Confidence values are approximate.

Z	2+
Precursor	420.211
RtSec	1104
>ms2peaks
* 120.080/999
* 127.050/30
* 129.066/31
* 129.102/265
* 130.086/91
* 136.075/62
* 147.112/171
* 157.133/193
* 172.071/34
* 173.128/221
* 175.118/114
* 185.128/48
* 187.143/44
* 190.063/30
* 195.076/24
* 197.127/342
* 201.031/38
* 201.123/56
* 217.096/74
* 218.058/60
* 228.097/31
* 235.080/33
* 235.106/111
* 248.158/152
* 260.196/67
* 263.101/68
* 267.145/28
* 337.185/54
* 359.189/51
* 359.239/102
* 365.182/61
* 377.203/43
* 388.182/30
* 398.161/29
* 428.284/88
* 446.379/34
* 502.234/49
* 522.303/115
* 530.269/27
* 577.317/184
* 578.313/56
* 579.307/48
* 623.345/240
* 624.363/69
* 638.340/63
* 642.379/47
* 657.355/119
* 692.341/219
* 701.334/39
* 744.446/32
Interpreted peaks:
imm(F) 120.080
y1-H2O 129.102
y1-NH3 130.086
y1 147.112
int(SL-CO) 173.128
int(SL) 201.123
a2 235.106
y2 248.158
b2 263.101
y3-H2O 359.189
y3 377.203
y5 577.317
y6 692.341
Peptide call: FDSLETK (confidence 95%)
PTMs: none; Chemical formula: C37H58N8O14; Share of listed intensity explained: 50%; Bonds covered: 5 of 6; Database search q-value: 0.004; Species: Caenorhabditis elegans; Precursor neutral mass: 838.407 Da; Order taken from the database: S3-L4

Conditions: Taxon: Caenorhabditis elegans. Conditions of this sample: material: embryos; treatment: heat stress (26 °C); extract: GFP-Trap immunoprecipitation. The peptides result from digestion with trypsin. The instrument was Orbitrap Exploris 480, and the fragmentation method was HCD.